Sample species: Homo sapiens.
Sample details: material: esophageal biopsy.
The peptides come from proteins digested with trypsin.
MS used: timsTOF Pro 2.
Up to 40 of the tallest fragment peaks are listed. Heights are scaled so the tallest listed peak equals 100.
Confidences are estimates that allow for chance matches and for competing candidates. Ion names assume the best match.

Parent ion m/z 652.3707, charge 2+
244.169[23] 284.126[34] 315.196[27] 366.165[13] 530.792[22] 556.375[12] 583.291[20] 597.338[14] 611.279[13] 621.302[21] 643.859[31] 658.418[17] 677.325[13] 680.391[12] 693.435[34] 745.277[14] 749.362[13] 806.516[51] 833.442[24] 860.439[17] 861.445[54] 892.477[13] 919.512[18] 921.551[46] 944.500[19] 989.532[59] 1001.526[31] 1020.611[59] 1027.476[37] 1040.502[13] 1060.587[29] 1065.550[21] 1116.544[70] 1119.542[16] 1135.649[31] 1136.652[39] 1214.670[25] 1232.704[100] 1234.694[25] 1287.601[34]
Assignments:
244.17	y2 +PK
556.38	y5 +LKA
693.44	y6 +H
806.52	y7 +L
921.55	y8 +D
1020.61	y9 +V
1135.65	y10 +D
1232.70	y11 +P
284.13	b3 +APD
861.45	b8
989.53	b9 +K
1060.59	b10 +A
530.79	b10²⁺
1214.67	y11-H2O
643.86	precursor-NH3²⁺
677.33	internal-PDVDLH
1136.65	y10 isotope
Top candidate: APDVDLHLKAPK - 99%
PTMs: none
Chemical formula: C59H98N16O17
Calculated mass: 1302.7296 Da
Error: -2.1 ppm
Intensity explained: 57%
Bonds covered: 10 of 11
Protein match: Neuroblast differentiation-associated protein AHNAK (AHNAK, Q09666)
Residues: 4918-4929
Taxon: Homo sapiens
Measured neutral mass: 1302.727 Da
Stretches of unproven order: P11-K12